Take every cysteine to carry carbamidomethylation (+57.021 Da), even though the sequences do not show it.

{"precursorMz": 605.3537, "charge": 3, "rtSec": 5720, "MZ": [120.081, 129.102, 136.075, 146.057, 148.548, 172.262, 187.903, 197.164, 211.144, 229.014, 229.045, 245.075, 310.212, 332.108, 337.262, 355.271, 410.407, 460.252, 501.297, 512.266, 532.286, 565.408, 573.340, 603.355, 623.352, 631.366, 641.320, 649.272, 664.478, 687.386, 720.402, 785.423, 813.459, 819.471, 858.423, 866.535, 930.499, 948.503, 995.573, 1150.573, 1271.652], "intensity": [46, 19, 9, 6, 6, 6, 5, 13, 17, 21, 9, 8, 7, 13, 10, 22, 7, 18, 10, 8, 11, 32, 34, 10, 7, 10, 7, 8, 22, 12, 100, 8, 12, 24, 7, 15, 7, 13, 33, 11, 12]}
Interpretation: KLLPLVSDEVFIRDVA, 0.99
Modifications: none | Elemental formula: C84H140N20O24 | Error: +2.4 ppm | Share of listed intensity explained: 70% | Bonds covered: 9 of 15 | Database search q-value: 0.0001 | Protein: Glycogen phosphorylase, brain form (PYGB, P11216) | Residues: 521-536 | Organism: Homo sapiens | Measured neutral mass: 1813.039 Da | Stretches of unproven order: K1-L3, P4-L5, S7-D8, R13-D14, V15-A16
Fragment matches: 120.08 immonium F, 211.14 internal-LP, 245.08 internal-DE, 310.21 internal-PLV, 332.11 internal-SDE, 337.26 b3-H2O, 355.27 b3, 460.25 y4, 532.29 internal-FIRD, 565.41 b5, 573.34 y5, 664.48 b6, 720.40 y6, 813.46 b14++, 819.47 y7, 866.54 b8, 930.50 y8-H2O, 948.50 y8, 995.57 b9, 1150.57 y10

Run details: Organism(s): Homo sapiens. Conditions of this sample: material: frontal cortex; clinical group: Alzheimer's disease. Proteolysis was carried out with Lys-N. Acquisition: HCD on Orbitrap Eclipse.